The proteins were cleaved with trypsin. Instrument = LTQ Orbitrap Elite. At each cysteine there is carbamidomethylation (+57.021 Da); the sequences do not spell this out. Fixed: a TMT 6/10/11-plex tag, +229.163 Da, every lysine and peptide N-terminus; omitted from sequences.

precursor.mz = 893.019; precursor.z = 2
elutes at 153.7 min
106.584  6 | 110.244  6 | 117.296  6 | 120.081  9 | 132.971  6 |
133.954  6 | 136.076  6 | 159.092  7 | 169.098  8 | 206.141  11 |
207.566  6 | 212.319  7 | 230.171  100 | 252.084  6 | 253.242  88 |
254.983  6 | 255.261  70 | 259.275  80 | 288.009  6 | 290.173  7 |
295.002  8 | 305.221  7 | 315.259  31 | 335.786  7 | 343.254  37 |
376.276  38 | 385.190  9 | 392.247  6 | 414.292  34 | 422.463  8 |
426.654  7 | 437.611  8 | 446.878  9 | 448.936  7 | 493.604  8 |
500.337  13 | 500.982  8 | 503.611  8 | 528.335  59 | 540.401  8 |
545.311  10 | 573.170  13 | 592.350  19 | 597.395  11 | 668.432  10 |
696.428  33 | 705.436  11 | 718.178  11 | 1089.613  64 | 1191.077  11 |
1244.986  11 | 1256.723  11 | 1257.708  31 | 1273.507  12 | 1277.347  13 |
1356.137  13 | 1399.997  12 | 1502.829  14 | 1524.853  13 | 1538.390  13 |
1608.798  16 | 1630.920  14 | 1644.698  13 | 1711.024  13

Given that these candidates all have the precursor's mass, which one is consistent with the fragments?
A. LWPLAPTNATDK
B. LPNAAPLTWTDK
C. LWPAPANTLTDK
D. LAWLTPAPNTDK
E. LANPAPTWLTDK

Candidate E. Ion matches (b and y): 4 for A, 6 for B, 5 for C, 4 for D and 10 for E.

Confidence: 99%
Annotation: 376.276 is y1 | 592.350 is y3 | 705.436 is y4 | 1089.613 is y7 | 545.311 is y7^2 | 1257.708 is y9 | 343.254 is b1 | 414.292 is b2 | 528.335 is b3 | 696.428 is b5 | 315.259 is a1 | 500.337 is a3 | 668.432 is a5 | 385.190 is int. PTW | 159.092 is imm(W) | 230.171 is tag ion